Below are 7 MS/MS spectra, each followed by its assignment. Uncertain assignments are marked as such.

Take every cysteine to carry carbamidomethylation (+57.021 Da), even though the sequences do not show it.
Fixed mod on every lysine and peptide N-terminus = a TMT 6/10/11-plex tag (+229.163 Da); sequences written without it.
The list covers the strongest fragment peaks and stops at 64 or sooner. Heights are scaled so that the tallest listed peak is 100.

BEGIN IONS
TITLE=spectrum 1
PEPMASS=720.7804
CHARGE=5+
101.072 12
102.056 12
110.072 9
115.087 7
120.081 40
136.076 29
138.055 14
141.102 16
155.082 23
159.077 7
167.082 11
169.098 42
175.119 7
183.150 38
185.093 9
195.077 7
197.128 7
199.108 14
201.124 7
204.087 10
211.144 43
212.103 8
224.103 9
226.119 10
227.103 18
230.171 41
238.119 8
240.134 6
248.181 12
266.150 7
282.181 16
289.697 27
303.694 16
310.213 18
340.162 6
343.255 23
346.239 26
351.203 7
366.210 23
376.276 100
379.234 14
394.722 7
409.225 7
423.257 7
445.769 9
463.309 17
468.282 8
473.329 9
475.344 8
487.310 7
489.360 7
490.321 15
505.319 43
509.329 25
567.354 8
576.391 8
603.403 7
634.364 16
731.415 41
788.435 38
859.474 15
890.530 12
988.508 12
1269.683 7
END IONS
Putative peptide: no confident match

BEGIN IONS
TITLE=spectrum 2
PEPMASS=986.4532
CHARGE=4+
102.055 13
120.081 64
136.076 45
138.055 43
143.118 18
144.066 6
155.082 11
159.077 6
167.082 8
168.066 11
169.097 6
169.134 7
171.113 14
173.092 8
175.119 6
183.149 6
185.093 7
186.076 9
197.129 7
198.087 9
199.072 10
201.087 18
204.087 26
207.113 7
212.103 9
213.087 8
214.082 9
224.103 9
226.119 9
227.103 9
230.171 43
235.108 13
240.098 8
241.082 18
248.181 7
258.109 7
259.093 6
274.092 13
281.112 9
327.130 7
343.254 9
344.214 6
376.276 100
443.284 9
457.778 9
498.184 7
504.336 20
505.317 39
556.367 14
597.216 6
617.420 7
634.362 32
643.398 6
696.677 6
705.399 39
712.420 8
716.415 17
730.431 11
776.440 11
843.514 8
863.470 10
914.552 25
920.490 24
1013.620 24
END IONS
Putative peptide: unidentified

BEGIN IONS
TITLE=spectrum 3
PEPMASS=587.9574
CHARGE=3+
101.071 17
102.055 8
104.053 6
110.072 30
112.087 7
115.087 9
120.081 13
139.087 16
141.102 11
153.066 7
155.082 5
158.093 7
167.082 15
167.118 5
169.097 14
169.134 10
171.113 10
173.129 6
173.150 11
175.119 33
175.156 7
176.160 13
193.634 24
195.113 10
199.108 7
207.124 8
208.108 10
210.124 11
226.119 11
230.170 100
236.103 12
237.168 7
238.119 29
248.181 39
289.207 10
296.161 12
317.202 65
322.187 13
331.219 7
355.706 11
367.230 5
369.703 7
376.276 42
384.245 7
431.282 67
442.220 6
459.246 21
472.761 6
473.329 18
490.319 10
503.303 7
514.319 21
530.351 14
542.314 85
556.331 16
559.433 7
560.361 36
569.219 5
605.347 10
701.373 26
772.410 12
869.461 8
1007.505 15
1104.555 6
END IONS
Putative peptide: SPQPSS[Phospho]PALEHFR
P(correct): 80%
Alternative assignments: SPQPS[Phospho]SPALEHFR - 20%
These differ only in where the modification sits.
Taxon: Homo sapiens
Labelled peaks (top candidate): 175.119 is y1; 322.187 is y2; 459.246 is y3; 701.373 is y5; 772.410 is y6; 869.461 is y7; 317.202 is b1; 542.314 is b3; 158.093 is y1-NH3; 442.220 is y3-NH3; 289.207 is a1; 514.319 is a3; 101.071 is imm(Q); 102.055 is imm(E); 110.072 is imm(H); 112.087 is imm(R-NH3); 120.081 is imm(F); 230.170 is cleaved tag

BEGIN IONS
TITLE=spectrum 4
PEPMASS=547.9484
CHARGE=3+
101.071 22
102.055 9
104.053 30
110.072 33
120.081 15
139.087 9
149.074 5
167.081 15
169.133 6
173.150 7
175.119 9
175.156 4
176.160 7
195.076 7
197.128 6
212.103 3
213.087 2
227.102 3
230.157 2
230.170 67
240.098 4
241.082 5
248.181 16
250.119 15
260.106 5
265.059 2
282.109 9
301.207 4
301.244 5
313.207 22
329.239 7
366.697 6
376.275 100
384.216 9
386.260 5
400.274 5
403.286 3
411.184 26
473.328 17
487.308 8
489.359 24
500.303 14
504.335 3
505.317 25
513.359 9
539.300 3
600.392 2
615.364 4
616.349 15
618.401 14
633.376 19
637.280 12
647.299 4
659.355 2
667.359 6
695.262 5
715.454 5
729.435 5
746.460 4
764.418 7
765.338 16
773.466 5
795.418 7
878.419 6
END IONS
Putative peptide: T[Phospho]PEQIMQEK
P(correct): 99%
Chemical formula: C62[13C]8H119N14[15N]2O24PS; Mass error: -1.0 ppm; Intensity explained: 48%; Cleavages seen: 7 of 8; Taxon: Homo sapiens; Order not fixed by the main ion series: P2-E3
Labelled peaks: 376.275 is y1; 505.317 is y2; 633.376 is y3; 764.418 is y4; 411.184 is b1; 637.280 is b3; 765.338 is b4; 878.419 is b5; 487.308 is y2-H2O; 615.364 is y3-H2O; 539.300 is b3-H3PO4; 667.359 is b4-H3PO4; 101.071 is imm(Q); 102.055 is imm(E); 104.053 is imm(M); 230.170 is cleaved tag

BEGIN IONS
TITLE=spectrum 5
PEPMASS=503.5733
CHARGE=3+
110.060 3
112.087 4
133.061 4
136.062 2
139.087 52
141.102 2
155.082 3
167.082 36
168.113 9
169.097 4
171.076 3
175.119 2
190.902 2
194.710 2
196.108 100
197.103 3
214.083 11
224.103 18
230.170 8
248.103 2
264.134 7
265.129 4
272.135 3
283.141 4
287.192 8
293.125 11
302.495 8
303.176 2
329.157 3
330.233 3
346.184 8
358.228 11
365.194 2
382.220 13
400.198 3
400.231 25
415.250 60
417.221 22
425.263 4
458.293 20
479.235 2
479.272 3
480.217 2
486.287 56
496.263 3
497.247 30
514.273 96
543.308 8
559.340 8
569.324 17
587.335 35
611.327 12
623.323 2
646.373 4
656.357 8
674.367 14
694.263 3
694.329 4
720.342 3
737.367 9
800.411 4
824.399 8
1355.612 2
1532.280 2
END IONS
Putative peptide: GAGATSGS[Phospho]PPAGRN
P(correct): 99%
Chemical formula: C55[13C]4H99N19[15N]O24P; Mass error: -0.2 ppm; Intensity explained: 58%; Cleavages seen: 11 of 13; Taxon: Homo sapiens; Order not fixed by the main ion series: G7-S8, G12-R13
Labelled peaks: 133.061 is y1; 346.184 is y3; 417.221 is y4; 514.273 is y5; 611.327 is y6; 287.192 is b1; 358.228 is b2; 415.250 is b3; 486.287 is b4; 587.335 is b5; 674.367 is b6; 272.135 is y2-NH3; 329.157 is y3-NH3; 400.198 is y4-NH3; 497.247 is y5-NH3; 737.367 is y8-H3PO4; 824.399 is y9-H3PO4; 569.324 is b5-H2O; 656.357 is b6-H2O; 800.411 is b8-H3PO4; 330.233 is a2; 458.293 is a4; 559.340 is a5; 646.373 is a6; 141.102 is internal-PA-CO; 169.097 is internal-PA; 382.220 is internal-PAGR; 479.272 is internal-PPAGR; 112.087 is imm(R-NH3); 230.170 is cleaved tag

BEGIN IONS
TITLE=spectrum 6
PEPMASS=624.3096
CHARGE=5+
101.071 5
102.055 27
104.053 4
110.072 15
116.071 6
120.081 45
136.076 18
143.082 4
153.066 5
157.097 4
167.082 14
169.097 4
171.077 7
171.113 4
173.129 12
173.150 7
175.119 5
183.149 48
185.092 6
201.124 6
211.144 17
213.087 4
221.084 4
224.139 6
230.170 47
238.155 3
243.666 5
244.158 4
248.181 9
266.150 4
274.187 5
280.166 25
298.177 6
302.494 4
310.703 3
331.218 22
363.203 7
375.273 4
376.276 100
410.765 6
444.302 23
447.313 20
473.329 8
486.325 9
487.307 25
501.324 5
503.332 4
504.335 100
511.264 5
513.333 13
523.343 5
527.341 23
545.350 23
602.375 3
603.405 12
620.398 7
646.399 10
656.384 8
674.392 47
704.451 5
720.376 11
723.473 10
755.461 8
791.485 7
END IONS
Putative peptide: not identified

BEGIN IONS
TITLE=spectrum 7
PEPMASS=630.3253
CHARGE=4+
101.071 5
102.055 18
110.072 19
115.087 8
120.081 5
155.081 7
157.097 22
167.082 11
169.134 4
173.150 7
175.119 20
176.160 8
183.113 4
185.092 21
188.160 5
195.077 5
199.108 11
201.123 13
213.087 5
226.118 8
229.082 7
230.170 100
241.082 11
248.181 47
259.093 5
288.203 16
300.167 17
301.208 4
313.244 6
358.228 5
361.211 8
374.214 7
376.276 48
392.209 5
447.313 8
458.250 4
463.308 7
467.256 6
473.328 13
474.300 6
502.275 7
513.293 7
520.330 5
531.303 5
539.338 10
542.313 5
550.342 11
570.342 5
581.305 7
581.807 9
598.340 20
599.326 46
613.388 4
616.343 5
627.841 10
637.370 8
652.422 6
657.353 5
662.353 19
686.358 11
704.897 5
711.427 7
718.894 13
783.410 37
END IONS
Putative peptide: no reliable match

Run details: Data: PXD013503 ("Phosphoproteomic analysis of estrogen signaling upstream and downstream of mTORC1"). The sample was taken from Homo sapiens. The study examines how estrogen signaling in breast cancer cells acts upstream and downstream of mTORC1 by comparing phosphoproteomes of cells treated with estrogen alone or with estrogen plus the mTOR inhibitor rapamycin. The samples were TMT-labelled and pooled, and each run holds all conditions mixed. Mass spectrometer used: Q Exactive.